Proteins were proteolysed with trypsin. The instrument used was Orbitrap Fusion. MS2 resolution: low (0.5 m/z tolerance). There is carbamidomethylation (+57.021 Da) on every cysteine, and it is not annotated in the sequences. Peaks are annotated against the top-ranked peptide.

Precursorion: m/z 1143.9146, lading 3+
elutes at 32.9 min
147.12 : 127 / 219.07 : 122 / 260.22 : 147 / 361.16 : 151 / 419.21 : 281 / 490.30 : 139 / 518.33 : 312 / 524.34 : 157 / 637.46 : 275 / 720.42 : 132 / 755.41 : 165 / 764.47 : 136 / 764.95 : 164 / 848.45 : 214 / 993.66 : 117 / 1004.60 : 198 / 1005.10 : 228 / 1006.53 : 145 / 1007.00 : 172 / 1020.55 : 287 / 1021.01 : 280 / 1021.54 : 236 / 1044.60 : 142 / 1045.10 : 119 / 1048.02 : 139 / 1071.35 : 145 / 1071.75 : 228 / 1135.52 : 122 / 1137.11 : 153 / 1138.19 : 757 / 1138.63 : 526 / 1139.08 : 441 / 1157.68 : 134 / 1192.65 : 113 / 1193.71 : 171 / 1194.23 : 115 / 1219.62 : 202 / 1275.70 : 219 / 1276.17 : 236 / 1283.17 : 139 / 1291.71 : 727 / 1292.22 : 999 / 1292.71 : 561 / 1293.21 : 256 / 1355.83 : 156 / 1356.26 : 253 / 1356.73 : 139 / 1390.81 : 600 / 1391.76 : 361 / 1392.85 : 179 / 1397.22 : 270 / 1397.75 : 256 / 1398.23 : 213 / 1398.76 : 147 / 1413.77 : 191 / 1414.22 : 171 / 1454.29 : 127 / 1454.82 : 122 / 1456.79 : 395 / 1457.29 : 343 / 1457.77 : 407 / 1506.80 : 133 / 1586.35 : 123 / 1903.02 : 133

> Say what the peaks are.
147.12 [y1], 260.22 [y2], 524.34 [y4], 637.46 [y5], 993.66 [y8], 1192.65 [y10], 1390.81 [y12], 764.47 [y13 2+], 1137.11 [y21 2+], 1193.71 [y22 2+], 1291.71 [y24 2+], 1355.83 [y25 2+], 1456.79 [y27 2+], 1004.60 [y28 3+], 219.07 [b2], 419.21 [b4], 518.33 [b5], 720.42 [b7], 848.45 [b8], 1157.68 [b11], 1903.02 [b19], 1020.55 [b20 2+], 1397.22 [b27 2+], 1007.00 [y18-H2O 2+], 490.30 [a5], 361.16 [y3 or b7 2+], 1044.60 [b10 or y19 2+], 1071.35 [y30 3+ or y20-H2O 2+], 1275.70 [b25 2+ or y11-H2O], 1138.19 [precursor-H2O 3+], 1391.76 [y12 M+1]

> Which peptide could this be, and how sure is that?
- FAAEVSDKPVINAGSGTEEHPTQAIQDLYTIK (very strong)

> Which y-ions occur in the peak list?
y1, y2, y4, y5, y8, y10, y12, y13, y21, y22, y24, y25, y27 and y28.

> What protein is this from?
Aspartate carbamoyltransferase catalytic subunit (pyrB, A9A2Q5), residues 116 to 147.